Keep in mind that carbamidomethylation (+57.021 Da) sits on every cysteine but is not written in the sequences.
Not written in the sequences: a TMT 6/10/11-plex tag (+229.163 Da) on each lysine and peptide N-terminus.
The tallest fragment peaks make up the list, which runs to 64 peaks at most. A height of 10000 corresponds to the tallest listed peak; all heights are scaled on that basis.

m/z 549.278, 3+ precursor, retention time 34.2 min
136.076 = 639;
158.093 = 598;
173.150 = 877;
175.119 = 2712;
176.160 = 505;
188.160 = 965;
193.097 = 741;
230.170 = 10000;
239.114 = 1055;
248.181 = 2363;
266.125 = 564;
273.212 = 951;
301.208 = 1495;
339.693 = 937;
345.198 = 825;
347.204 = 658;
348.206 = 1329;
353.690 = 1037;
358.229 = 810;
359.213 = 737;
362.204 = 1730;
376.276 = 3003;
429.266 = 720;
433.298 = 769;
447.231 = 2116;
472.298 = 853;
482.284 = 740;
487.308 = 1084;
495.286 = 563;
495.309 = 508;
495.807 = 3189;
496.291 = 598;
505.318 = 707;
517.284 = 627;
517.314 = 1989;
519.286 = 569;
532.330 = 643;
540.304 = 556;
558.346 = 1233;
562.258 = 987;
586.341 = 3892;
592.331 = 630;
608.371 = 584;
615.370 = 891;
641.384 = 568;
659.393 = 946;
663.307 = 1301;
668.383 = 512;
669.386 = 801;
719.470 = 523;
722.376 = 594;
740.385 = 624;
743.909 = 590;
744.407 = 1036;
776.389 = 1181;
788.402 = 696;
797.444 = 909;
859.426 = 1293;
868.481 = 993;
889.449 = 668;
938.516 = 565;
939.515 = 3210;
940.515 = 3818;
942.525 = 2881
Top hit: ELNHM[+15.9949]LTDTGNR (prob. 99%)
PTMs: oxidation on M5
Calculated monoisotopic mass: 1644.8093 Da
Cleavages seen: 9 of 11
Source protein: Protein S100-A16 (S100a16, Q9D708)
Location: 45-56
Measured neutral mass: 1644.812 Da
Stretches of unproven order: T9-N11
Fragment matches: tag ion 230.17; b3 586.34; y1 175.12; y4 447.23; b4^2+ 362.20; y6 663.31; y8-64 859.43; a3 558.35; y7 776.39; b4-17^2+ 353.69; y5 562.26; b2 472.30; b1 359.21; y1-17 158.09

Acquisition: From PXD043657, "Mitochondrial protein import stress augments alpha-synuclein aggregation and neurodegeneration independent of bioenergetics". Source species: Mus musculus. Experimental condition: material: spinal cord, Triton X-100 insoluble fraction; extract: 0.5% Triton X-100 insoluble fraction. The proteins underwent trypsin digestion. Spectrometer: Orbitrap Fusion Lumos.